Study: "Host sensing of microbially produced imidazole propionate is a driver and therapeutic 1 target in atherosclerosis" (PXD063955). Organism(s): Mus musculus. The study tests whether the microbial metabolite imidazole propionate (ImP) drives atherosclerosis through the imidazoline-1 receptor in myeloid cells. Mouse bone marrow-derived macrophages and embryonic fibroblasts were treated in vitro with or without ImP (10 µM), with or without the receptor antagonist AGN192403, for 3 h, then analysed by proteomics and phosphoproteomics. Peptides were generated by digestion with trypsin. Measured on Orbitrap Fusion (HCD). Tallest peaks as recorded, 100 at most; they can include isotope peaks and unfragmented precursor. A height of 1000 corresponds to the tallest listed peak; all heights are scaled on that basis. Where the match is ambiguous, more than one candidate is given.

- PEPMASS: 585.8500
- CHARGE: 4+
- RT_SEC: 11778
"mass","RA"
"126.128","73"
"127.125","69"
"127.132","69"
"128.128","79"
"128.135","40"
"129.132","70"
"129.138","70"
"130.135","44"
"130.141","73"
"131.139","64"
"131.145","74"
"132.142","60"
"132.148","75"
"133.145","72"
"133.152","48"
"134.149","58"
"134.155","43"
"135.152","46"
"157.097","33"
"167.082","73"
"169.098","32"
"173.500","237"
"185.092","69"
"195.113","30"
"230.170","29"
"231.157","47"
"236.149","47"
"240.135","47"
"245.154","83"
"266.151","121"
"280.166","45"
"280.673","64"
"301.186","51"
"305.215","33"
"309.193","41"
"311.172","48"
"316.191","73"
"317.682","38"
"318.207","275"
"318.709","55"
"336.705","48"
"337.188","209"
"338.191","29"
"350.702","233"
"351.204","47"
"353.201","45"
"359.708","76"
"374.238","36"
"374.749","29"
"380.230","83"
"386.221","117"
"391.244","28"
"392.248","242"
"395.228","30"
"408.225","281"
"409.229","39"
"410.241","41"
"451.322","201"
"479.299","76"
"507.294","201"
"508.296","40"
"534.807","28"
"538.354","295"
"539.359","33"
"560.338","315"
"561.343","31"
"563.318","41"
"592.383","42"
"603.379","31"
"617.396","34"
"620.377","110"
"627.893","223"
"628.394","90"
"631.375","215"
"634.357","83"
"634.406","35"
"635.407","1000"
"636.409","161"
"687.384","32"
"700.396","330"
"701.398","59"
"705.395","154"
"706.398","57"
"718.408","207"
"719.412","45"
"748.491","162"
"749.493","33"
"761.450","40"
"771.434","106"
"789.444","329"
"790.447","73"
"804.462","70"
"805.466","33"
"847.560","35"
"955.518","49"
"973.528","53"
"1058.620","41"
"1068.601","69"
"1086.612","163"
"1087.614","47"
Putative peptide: (tmtpro)-SPAASAPSLPPAAAVLPSK(tmtpro) (high, 99%)
Modifications: a TMTpro tag on the N-terminus and a TMTpro tag on K19; Molecular formula: C94[13C]14H180N22[15N]4O30; Theoretical neutral mass: 2339.3710 Da; Precursor mass error: -0.0 ppm; Share of listed intensity explained: 78%; Backbone bonds with an ion: 12 of 18; From protein: Reticulon-4 (Rtn4, Q99P72); Protein's organism: Mus musculus; Residues whose order the peaks leave open: P2-A3, P7-S8, P10-A14
Peaks accounted for:
mz,ion
126.128,reporter
127.125,reporter
127.132,reporter
128.128,reporter
128.135,reporter
129.132,reporter
129.138,reporter
130.135,reporter
130.141,reporter
131.139,reporter
131.145,reporter
132.142,reporter
132.148,reporter
133.145,reporter
133.152,reporter
134.149,reporter
134.155,reporter
135.152,reporter
157.097,internal PS-CO
167.082,internal PS-H2O
169.098,internal PA
185.092,internal PS
195.113,internal PP
240.135,internal PAA
266.151,internal PPA
305.215,tag ion
311.172,internal PAAA
318.207,y3++
318.709,y3++ iso1
337.188,internal PPAA
338.191,internal PPAA iso1
374.749,y4++
392.248,b1
395.228,internal PSLP
408.225,internal PPAAA
409.229,internal PPAAA iso1
410.241,internal PAAAV
451.322,y1
507.294,internal PPAAAV
508.296,internal PPAAAV iso1
538.354,y2
539.359,y2 iso1
560.338,b3
561.343,b3 iso1
563.318,internal PSLPPA
603.379,a4
617.396,y3-H2O
627.893,y10++
628.394,y10++ iso1
631.375,b4
635.407,y3
636.409,y3 iso1
700.396,b5-H2O
701.398,b5-H2O iso1
718.408,b5
719.412,b5 iso1
748.491,y4
749.493,y4 iso1
761.450,a6
771.434,b6-H2O
789.444,b6
790.447,b6 iso1
847.560,y5
955.518,b8-H2O
973.528,b8
1058.620,a9
1068.601,b9-H2O
1086.612,b9
1087.614,b9 iso1